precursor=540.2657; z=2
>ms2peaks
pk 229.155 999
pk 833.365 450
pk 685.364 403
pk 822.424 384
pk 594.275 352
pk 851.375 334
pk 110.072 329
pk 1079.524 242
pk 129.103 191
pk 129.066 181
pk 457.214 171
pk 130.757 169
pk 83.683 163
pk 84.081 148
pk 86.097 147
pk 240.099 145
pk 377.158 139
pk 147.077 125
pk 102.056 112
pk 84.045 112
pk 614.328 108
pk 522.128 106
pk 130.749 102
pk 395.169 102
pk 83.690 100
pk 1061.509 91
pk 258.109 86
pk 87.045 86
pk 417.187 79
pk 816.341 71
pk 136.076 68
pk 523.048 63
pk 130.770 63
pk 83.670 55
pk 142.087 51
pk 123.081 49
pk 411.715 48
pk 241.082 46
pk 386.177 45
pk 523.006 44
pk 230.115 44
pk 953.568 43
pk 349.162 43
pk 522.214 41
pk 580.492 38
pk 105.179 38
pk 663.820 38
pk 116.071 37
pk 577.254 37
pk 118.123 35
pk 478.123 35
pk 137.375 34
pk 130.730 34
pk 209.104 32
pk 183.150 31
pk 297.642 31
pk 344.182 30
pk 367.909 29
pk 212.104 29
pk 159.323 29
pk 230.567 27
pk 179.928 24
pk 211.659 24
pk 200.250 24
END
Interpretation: EQHARNDPL
Confidence: 99%
Formula: C44H70N16O16; Bonds covered: 5 of 8; Source protein: Guanine nucleotide-binding protein G(I)/G(S)/G(O) subunit gamma-7 (GNG7, O60262); Protein positions: 40-48; Residues the ladder does not order: E1-Q2, R5-N6, P8-L9
Matched peaks:
84.045,imm E-H2O
86.097,imm L/I
102.056,a1
110.072,imm H
209.104,int(HA)
229.155,y2
230.115,a2
240.099,b2-H2O
241.082,b2-NH3
258.109,b2
344.182,y3
377.158,b3-H2O
386.177,int(RND)
395.169,b3
411.715,y7++
417.187,b7-H2O++
457.214,int(ARND)
614.328,y5
685.364,y6
822.424,y7
833.365,b7-H2O
851.375,b7
1079.524,p

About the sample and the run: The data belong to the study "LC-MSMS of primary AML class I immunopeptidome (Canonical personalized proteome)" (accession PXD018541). Species: Homo sapiens. Sample conditions: material: leukemic blasts; clinical group: acute myeloid leukemia; extract: MHC class I peptides. Take into account that no protease digestion was applied to these peptides. The instrument was Q Exactive HF.